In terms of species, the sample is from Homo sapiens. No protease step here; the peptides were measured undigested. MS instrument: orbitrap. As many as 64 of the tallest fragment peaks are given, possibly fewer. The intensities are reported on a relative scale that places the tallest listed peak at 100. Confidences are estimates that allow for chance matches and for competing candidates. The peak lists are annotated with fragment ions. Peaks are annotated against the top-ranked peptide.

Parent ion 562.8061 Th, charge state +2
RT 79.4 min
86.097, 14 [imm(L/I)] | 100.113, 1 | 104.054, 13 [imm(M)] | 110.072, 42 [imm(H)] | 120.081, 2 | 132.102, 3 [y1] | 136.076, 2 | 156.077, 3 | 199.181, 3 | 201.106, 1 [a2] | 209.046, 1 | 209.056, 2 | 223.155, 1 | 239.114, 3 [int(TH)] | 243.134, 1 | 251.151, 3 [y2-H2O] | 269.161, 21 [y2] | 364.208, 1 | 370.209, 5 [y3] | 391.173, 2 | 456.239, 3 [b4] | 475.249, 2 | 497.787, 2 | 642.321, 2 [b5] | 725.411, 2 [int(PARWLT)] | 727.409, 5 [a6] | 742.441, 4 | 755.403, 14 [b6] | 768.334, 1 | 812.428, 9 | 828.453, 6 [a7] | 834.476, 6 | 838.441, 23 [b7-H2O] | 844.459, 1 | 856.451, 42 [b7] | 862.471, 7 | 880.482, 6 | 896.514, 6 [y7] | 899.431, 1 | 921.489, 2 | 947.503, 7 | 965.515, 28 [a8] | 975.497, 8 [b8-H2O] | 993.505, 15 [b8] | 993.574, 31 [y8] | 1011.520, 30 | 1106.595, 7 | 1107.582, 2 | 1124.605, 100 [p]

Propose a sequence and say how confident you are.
{"MPARWLTHL": "near certain, 99%"}

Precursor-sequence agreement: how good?
The expected m/z is 562.8053, making the error +1.4 ppm.

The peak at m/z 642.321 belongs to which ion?
Assignment for m/z 642.321: b5, i.e. the first 5 residues (MPARW), charge 1+.

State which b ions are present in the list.
b4, b5, b6, b7 and b8.